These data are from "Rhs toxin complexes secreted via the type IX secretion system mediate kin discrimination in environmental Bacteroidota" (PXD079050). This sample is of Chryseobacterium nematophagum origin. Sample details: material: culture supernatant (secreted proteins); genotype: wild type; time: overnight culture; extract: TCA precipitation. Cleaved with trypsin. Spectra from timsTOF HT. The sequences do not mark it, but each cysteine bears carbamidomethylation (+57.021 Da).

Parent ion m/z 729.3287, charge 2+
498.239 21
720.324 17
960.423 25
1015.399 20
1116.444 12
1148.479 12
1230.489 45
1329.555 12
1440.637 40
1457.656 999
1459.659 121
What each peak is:
- y4, 498.239
- prec-H2O^2+, 720.324
- b9, 960.423
- y9, 1015.399
- y10, 1116.444
- b11, 1148.479
- y11, 1230.489
- y12, 1329.555
- prec, 1457.656
Top candidate: KVNTGCNADMGYK
Match probability: 90%
Mods: only the fixed ones | Calculated monoisotopic mass: 1456.6439 Da | Error: -0.7 ppm | Explained intensity: 88% | Taxon: Chryseobacterium nematophagum | Observed mass: 1456.643 Da | Residues the ladder does not order: G5-D9, M10-G11, Y12-K13